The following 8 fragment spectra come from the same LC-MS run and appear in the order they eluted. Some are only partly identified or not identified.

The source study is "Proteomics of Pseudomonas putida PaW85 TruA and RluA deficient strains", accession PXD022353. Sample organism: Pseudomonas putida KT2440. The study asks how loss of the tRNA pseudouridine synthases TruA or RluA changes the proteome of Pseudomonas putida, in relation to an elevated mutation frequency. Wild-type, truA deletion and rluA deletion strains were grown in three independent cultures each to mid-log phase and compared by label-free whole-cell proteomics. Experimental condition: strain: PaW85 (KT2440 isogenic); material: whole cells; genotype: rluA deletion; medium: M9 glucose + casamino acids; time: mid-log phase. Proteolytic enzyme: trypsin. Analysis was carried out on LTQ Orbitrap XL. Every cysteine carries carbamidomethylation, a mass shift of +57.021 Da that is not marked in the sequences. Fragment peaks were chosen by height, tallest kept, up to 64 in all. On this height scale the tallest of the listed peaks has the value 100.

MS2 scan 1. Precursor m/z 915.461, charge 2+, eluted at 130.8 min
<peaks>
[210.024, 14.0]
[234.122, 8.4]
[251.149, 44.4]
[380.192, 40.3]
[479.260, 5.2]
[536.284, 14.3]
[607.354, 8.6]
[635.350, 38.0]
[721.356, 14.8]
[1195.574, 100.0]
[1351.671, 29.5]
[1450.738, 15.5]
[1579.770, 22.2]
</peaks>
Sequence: LHEVGVPTMTAVAYGER - 50%; or LHEVGVPTM[+15.9949]TAVAFGER - 40%
What each peak is (top candidate): 1195.574 -> y_11; 1351.671 -> y_13; 1450.738 -> y_14; 1579.770 -> y_15; 251.149 -> b_2; 380.192 -> b_3; 479.260 -> b_4; 536.284 -> b_5; 635.350 -> b_6; 607.354 -> a_6

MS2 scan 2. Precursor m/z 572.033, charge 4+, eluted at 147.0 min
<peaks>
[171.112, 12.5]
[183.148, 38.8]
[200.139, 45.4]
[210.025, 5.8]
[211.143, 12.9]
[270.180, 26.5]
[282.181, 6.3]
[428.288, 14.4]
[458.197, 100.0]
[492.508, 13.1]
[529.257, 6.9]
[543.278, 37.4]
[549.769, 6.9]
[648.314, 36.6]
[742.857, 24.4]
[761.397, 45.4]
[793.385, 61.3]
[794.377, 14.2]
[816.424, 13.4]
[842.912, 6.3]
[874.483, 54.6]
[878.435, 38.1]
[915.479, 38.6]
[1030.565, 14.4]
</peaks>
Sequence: EGMPLAVTGLTDKEYDTMRR at M+2 - 80%; or EGMPLAVTGLTDKEFDTM[+15.9949]RR at M+2 - 10%
What each peak is (top candidate): 549.769 -> y_8++; 742.857 -> y_12++; 793.385 -> y_13++; 529.257 -> y_13+++; 842.912 -> y_14++; 878.435 -> y_15++; 282.181 -> int. PLA

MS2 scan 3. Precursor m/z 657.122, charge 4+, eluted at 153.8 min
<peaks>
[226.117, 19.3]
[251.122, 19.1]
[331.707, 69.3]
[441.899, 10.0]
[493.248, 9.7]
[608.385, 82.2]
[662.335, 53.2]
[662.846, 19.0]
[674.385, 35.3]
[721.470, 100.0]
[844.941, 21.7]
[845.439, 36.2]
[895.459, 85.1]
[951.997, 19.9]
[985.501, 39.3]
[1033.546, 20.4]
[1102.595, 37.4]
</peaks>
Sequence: QRPIIIITSNNEKELPDAFLRR at M+2 - 60%
What each peak is: 331.707 -> y_5++; 844.941 -> y_14++; 895.459 -> y_15++; 951.997 -> y_16++; 608.385 -> b_5; 721.470 -> b_6; 845.439 -> y_14++ isotope

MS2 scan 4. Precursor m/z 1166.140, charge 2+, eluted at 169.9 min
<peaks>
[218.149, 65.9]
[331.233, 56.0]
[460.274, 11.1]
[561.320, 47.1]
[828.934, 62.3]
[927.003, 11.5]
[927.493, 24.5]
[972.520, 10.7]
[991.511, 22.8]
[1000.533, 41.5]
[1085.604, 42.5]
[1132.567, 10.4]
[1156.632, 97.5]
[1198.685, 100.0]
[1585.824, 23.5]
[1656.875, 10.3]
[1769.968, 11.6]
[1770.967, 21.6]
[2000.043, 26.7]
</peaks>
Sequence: RPVVYSGGGVILGGGSEALTEIAK at M+1 - 90%
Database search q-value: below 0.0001; Organism: Pseudomonas putida
What each peak is: 218.149 -> y_2; 331.233 -> y_3; 460.274 -> y_4; 561.320 -> y_5; 1132.567 -> y_12; 972.520 -> b_10; 1085.604 -> b_11; 1198.685 -> b_12; 1585.824 -> b_17; 1656.875 -> b_18; 828.934 -> b_18++; 1769.968 -> b_19; 2000.043 -> b_21; 1000.533 -> b_21++; 927.003 -> b_20-H2O++; 927.493 -> b_20-NH3++; 991.511 -> b_21-H2O++; 1156.632 -> precursor-H2O++; 1770.967 -> b_19 isotope

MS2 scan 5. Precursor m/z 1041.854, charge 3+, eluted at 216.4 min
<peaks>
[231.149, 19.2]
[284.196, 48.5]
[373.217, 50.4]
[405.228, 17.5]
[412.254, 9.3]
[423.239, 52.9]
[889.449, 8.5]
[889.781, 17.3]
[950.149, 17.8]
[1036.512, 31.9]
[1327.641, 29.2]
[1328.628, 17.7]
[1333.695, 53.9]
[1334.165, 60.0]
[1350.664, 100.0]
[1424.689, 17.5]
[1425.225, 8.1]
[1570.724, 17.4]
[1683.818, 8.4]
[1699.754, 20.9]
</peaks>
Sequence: KFFPGYVLVQMEMNEGTWHLVKDTPR at M+1 - 55%
What each peak is: 373.217 -> y_3; 1683.818 -> y_14; 1350.664 -> y_23++; 423.239 -> b_3; 405.228 -> b_3-H2O

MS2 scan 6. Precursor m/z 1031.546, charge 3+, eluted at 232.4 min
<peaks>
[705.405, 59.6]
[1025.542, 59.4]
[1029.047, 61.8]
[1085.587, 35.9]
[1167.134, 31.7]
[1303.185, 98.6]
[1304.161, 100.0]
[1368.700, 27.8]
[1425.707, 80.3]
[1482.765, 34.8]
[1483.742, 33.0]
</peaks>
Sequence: KLNMGSQYLGAFTVGDQLLWGAAEPLRR at M+1 - 60%; or KLNMGSQYIGAFTVGDQLLWGAAEPLRR at M+1 - 25%
What each peak is (top candidate): 705.405 -> y_12++; 1029.047 -> y_19++; 1085.587 -> y_20++; 1167.134 -> y_21++; 1303.185 -> y_24++; 1368.700 -> y_25++; 1425.707 -> y_26++; 1025.542 -> precursor-NH3+++

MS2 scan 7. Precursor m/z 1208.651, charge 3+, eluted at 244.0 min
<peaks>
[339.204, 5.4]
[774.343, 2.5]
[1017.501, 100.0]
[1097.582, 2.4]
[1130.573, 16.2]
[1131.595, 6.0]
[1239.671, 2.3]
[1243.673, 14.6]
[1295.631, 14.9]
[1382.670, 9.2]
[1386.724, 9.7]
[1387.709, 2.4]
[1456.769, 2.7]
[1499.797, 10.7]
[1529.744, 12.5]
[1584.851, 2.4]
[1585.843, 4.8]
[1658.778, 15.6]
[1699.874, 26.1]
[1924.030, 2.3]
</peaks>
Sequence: KILEVGEDNVAAFIAEPIQGAGGVIIPPETYWPK at M+2 - 85%
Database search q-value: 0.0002; Organism: Pseudomonas putida
What each peak is: 1017.501 -> y_8; 1130.573 -> y_9; 1243.673 -> y_10; 1456.769 -> y_13; 1584.851 -> y_15; 1097.582 -> b_10; 1239.671 -> b_12; 1386.724 -> b_13; 1499.797 -> b_14; 1699.874 -> b_16; 1131.595 -> b_23-H2O++; 339.204 -> int. PIQ; 774.343 -> int. PPETYW; 1585.843 -> y_15 isotope

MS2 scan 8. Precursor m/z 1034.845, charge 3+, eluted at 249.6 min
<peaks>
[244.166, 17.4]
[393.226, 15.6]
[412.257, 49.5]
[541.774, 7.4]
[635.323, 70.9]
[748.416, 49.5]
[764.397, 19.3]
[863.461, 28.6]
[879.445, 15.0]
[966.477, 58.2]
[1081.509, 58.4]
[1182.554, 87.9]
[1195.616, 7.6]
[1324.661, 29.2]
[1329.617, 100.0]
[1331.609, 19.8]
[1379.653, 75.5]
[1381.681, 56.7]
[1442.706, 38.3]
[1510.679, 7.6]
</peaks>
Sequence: QQCARPIEVIEGPLMN[+0.9840]GMNVVGDLFGAGK at M+1 - 80%; or QQCARPIEVIEGPLMNGMN[+0.9840]VVGDLFGAGK at M+1 - 10%
Organism: Pseudomonas putida
What each peak is (top candidate): 764.397 -> y_8; 863.461 -> y_9; 1379.653 -> y_14; 1510.679 -> y_15; 541.774 -> b_9++; 1195.616 -> b_10; 1324.661 -> b_11; 1381.681 -> b_12